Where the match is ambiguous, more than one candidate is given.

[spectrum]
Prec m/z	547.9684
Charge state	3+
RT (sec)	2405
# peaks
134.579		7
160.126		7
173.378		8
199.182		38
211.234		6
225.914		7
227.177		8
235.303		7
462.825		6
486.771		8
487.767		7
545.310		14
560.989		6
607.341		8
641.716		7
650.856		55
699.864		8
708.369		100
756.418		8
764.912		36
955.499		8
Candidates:
1) LLDSQLGRVDELQR	good
PTMs: none
Calculated monoisotopic mass: 1640.8846 Da
Share of listed intensity explained: 79%
Bonds covered: 6 of 13
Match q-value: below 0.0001
Taxon: Trichoplusia ni
Precursor neutral mass: 1640.883 Da
Order not shown by the fragments: Q5-L6, G7-D10, E11-R14
Fragment annotation: a2 (199.182); b2 (227.177); y8++ (486.771); y4 (545.310); y10++ (607.341); y11++ (650.856); y12-NH3++ (699.864); y12++ (708.369); y13++ (764.912); y8-NH3 (955.499)

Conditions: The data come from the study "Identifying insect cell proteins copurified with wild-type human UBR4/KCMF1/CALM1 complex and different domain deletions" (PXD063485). organism=Trichoplusia ni. Conditions of this sample: strain: High Five cells; material: purified recombinant human UBR4/KCMF1/CALM1 complex with copurified insect proteins; extract: HisTrap affinity and size-exclusion purification. Protease for the digest: trypsin. Spectra from Orbitrap Exploris 480, fragmentation method HCD.